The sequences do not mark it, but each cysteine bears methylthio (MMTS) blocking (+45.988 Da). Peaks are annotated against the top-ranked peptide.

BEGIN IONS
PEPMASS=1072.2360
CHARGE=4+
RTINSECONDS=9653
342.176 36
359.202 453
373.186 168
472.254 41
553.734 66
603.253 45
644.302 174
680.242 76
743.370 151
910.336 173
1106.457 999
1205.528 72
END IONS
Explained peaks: 359.202 y3 +PSR | 680.242 y6 +GCD | 910.336 y8 +TE | 1106.457 y10 +PV | 553.734 y10^2 | 1205.528 y11 +V | 342.176 y3-NH3 | 373.186 PFQ internal | 472.254 PFQV internal | 644.302 PSSPFQ internal
Ranking:
1. VEYTPYEEGLHSVDVTYDGSPVPSSPFQVPVTEGCDPSR, 0.60

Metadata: The sample comes from Homo sapiens. Conditions of this sample: strain: HEK293T; material: cells (anti-FLAG immunoprecipitate); time: 48 h after transfection; extract: glycine eluate, trypsin digest. Digestion protease: trypsin. Data were collected with HCD fragmentation on Q Exactive.